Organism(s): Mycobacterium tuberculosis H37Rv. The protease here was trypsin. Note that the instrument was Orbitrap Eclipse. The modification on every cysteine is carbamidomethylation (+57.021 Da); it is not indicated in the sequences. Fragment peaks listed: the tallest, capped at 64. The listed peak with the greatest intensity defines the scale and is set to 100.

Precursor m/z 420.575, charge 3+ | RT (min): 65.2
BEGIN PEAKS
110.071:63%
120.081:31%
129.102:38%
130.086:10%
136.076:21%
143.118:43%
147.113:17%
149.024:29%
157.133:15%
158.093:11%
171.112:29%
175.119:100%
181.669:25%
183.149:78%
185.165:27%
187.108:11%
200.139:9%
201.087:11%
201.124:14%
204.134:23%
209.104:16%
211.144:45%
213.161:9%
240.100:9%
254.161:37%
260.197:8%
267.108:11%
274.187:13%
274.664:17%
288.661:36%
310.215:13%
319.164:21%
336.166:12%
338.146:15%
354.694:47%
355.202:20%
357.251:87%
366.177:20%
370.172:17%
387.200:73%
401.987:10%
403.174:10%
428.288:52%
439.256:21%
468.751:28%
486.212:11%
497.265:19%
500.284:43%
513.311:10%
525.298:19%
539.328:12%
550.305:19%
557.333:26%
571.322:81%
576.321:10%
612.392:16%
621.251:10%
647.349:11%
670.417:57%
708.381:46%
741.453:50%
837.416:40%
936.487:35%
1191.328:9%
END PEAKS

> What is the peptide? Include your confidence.
LPIVEHALPDR (secure, 99%)

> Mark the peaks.
175.119,y1+
387.200,y3+
500.284,y4+
571.322,y5+
708.381,y6+
354.694,y6++
837.416,y7+
936.487,y8+
468.751,y8++
211.144,b2+
158.093,y1-NH3+
370.172,y3-NH3+
183.149,a2+
185.165,internal IV-CO
209.104,internal HA
213.161,internal IV
267.108,internal EH
310.215,internal PIV
338.146,internal EHA
366.177,internal VEH
439.256,internal PIVE
647.349,internal PIVEHA
110.071,imm(H)

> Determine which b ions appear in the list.
b2.

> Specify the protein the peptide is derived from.
Glycogen synthase (Rv3032, P9WMY9), residues 404 to 414.

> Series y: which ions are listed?
y1, y3, y4, y5, y6, y7 and y8.